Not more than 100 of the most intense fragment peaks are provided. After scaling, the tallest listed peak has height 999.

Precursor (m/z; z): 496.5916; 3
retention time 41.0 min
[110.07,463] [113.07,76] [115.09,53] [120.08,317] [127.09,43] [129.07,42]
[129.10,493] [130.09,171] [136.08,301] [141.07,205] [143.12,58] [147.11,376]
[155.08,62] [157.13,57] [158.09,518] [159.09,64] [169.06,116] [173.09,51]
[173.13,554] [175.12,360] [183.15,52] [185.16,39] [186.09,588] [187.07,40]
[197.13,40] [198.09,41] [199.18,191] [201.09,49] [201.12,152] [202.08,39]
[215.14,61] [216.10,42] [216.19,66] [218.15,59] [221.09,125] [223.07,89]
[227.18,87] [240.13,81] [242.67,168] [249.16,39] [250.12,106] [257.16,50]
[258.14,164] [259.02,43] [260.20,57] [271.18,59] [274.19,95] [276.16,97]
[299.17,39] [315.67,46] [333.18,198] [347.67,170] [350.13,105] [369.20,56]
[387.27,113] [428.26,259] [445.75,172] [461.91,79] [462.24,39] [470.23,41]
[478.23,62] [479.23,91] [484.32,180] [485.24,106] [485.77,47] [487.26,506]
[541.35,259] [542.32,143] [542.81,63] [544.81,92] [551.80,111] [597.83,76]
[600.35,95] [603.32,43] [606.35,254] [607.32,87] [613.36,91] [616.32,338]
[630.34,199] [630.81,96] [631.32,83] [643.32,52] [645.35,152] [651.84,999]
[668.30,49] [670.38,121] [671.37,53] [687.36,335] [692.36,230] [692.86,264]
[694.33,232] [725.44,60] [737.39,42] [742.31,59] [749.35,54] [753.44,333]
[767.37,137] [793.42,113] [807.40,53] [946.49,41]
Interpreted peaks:
* 175.12 = y1+
* 274.19 = y2+
* 387.27 = y3+
* 484.32 = y4+
* 242.67 = y4++
* 541.35 = y5+
* 271.18 = y5++
* 670.38 = y6+
* 946.49 = y8+
* 551.80 = y9++
* 616.32 = y10++
* 651.84 = y11++
* 687.36 = y12++
* 186.09 = b2+
* 257.16 = y2-NH3+
* 607.32 = y10-H2O++
* 169.06 = b2-NH3+
* 158.09 = a2+
* 120.08 = Imm-F
Peptide: NAAERFEEGPIVR
Est. probability: 99%
Alternative assignments: none in contention
PTMs: none; Bonds covered: 11 of 12; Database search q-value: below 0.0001; Protein match: Uncharacterized protein (Esi_0000_0239, D8LB46); Residues: 162-174; Species: Ectocarpus siliculosus; Precursor neutral mass: 1486.753 Da; Stretches of unproven order: F6-E7

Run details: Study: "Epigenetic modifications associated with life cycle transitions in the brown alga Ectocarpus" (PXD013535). Material from Ectocarpus siliculosus was analysed. Sample details: strain: Ec32; material: histones from isolated nuclei; extract: acid-extracted histones, SDS-PAGE gel band, protease digest. Protein cleavage by trypsin. The measurements used Q Exactive HF-X as the mass spectrometer and HCD for fragmentation.